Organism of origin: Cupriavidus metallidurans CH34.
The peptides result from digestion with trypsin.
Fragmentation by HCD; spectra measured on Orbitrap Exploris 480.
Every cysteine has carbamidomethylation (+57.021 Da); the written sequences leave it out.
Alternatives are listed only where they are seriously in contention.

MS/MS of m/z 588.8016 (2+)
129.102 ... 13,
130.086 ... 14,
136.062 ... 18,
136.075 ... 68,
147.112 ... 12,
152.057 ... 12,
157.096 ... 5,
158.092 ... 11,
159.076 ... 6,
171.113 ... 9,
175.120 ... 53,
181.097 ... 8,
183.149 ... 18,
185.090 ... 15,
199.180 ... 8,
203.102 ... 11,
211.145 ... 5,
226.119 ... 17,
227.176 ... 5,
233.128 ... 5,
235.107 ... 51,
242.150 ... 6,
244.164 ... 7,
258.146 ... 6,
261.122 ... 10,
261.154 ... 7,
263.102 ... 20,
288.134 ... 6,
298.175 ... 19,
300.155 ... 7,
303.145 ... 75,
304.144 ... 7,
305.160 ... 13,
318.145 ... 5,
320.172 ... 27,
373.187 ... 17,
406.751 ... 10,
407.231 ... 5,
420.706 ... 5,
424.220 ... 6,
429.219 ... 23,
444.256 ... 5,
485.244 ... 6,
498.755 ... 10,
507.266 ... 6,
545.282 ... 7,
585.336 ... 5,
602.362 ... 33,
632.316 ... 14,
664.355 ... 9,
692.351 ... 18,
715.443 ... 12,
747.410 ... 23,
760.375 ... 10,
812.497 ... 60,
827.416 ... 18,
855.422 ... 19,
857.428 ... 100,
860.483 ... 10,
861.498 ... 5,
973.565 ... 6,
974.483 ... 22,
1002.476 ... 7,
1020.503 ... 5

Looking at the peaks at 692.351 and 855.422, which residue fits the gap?
The gap amounts to 163.071; the matching residue is tyrosine (Y) at residue mass 163.063.

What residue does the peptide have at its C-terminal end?
Arginine (R).

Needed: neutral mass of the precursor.
The expression (m/z − 1.00728) × 2 evaluates to 1175.589 Da.

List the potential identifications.
YRPQFYFR
Certainty: 0.99

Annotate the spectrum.
y1 = 175.120, y3 = 485.244, y4 = 632.316, y5 = 760.375, y6 = 857.428, y6^2+ = 429.219, y7^2+ = 507.266, b2 = 320.172, b4 = 545.282, b5 = 692.351, b6 = 855.422, b7 = 1002.476, y1-NH3 = 158.092, y2-NH3 = 305.160, y6-NH3^2+ = 420.706, y7-NH3^2+ = 498.755, b2-NH3 = 303.145, a5 = 664.355, a6 = 827.416, a7 = 974.483, internal PQ = 226.119, internal PQF = 373.187, imm(Y) = 136.075

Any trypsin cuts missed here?
No missed sites.

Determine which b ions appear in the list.
b2, b4, b5, b6 and b7.

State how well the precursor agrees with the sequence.
Using the theoretical m/z of 588.8011, one obtains an error of +0.9 ppm.

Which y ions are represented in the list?
y1, y3, y4, y5, y6 and y7.